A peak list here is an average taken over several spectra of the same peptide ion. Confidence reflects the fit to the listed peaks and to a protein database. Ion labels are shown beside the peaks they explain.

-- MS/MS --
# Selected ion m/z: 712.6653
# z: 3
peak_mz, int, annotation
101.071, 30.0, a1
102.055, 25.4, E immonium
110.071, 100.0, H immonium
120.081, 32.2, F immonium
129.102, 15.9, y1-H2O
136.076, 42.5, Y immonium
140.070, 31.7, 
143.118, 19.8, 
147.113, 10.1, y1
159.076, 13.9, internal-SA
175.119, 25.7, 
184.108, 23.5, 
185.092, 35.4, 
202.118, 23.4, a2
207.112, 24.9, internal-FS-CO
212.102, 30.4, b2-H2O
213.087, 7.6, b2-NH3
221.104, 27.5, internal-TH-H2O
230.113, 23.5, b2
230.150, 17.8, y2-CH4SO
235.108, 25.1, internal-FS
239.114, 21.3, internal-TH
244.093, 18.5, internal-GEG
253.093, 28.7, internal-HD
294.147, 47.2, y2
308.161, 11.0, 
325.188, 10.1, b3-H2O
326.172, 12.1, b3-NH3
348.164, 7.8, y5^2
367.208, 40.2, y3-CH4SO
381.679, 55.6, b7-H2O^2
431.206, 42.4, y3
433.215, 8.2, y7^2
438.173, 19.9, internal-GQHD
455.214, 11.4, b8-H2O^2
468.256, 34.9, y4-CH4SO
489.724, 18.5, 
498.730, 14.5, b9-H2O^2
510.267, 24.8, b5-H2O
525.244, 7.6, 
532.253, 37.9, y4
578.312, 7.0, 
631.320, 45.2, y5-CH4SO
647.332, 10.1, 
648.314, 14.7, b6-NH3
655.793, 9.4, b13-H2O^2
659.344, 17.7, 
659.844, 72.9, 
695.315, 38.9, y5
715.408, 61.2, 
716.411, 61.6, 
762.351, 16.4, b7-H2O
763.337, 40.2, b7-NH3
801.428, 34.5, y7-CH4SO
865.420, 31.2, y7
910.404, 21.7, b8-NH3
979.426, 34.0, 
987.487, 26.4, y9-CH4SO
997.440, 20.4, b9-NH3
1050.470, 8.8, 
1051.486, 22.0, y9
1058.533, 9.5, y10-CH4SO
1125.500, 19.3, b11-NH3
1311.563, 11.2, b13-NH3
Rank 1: QTLGQHDFSAGEGLYTHM(+15.99)K, probability 90%
Mods: oxidation on M18
Intensity explained: 74%
Stretches of unproven order: Q1-T2, L3-A10, G11-E12, G13-L14

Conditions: The sample was prepared from Escherichia coli. Fragmentation was done with HCD.